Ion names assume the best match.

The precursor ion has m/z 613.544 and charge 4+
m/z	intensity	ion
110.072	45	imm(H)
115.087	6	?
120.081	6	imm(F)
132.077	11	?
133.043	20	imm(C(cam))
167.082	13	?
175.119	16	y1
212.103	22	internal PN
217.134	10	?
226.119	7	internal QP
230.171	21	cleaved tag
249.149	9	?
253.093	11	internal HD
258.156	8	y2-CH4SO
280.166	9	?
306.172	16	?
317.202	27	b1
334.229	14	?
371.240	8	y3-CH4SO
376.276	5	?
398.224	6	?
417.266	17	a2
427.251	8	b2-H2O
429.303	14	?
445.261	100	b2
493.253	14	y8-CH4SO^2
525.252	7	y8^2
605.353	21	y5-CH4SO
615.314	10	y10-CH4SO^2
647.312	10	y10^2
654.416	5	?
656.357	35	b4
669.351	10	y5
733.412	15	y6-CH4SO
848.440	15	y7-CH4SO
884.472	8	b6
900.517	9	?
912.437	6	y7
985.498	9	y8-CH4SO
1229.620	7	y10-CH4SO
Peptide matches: {"(tmt)-SQPNLDNC(cam)PFHDQPHLM(ox)R": "almost certain, 98%"}
Mods: a TMT 6/10/11-plex tag on the N-terminus, carbamidomethylation on C8 and oxidation on M17; Calculated monoisotopic mass: 2450.1422 Da; Share of listed intensity explained: 79%

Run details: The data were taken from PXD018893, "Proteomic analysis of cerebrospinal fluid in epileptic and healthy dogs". Species of origin: Canis lupus familiaris. Recorded for this sample: material: cerebrospinal fluid. Proteins were cut into peptides with trypsin. The data come from Q Exactive Plus.